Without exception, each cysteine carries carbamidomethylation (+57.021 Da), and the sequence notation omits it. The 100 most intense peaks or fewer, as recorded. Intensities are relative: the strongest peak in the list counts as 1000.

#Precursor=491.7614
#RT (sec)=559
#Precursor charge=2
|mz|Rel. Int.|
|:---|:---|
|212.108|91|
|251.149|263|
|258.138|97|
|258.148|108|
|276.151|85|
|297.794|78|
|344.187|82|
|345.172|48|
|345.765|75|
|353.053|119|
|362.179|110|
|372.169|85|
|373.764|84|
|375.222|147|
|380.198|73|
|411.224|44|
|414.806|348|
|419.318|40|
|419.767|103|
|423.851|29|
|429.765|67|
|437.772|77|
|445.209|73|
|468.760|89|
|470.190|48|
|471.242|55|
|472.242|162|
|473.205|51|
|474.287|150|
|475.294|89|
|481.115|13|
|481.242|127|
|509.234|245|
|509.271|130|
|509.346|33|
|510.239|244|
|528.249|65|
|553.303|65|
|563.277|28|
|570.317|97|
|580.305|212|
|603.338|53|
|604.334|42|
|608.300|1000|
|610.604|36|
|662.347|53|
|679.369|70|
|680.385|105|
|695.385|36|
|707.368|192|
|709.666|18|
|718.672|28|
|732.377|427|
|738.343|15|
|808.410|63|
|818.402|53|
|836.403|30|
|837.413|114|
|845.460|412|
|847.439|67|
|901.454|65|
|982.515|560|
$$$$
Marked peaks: 276.151 y2 | 375.222 y3 | 474.287 y4 | 603.338 y5 | 732.377 y6 | 845.460 y7 | 251.149 b2 | 380.198 b3 | 509.234 b4 | 608.300 b5 | 707.368 b6 | 836.403 b7 | 258.148 y2-H2O | 362.179 b3-H2O | 818.402 b7-H2O | 580.305 a5 | 679.369 a6 | 808.410 a7 | 982.515 prec | 471.242 int. LEEV | 475.294 y4 iso1
What it could be:
#1 HLEEVVEK 99%
Formula: C43H71N11O15
Calculated mass: 981.5131 Da
Precursor error: -4.9 ppm
Explained intensity: 57%
Cleavages seen: 7 of 7
Protein match: Ribosome binding protein 1 (RRBP1, F1MDC1)
Organism: Bos taurus

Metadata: Species: Bos taurus. Proteins were cut into peptides with trypsin. Source instrument: timsTOF.